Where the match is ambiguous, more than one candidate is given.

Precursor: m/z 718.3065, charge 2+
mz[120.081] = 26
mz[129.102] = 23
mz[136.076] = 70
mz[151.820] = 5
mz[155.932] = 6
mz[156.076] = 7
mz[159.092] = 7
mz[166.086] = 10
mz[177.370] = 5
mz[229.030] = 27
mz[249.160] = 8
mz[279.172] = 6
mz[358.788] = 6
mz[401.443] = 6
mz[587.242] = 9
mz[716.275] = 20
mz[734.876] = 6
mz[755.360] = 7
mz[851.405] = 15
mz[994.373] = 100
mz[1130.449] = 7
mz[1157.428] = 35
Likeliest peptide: [+42.0106]-GTRDDEYDYLF
Conf.: high, 99%
Could also be: none
PTMs: acetylation on the N-terminus | Formula: C64H86N14O24 | Matched intensity: 67% | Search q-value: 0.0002 | Precursor neutral mass: 1434.598 Da | Order not shown by the fragments: G1-D5, Y7-D8
Peak labels: 120.081 (immonium F) | 136.076 (immonium Y) | 166.086 (y1) | 279.172 (y2) | 587.242 (b5) | 716.275 (b6) | 994.373 (b8) | 1157.428 (b9)

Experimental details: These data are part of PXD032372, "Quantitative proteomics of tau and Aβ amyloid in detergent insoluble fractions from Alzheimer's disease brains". Sample species: Homo sapiens. Experimental condition: material: frontal cortex; clinical group: Alzheimer's disease. Digestion: Lys-N. Spectra were recorded on Orbitrap Eclipse using HCD fragmentation.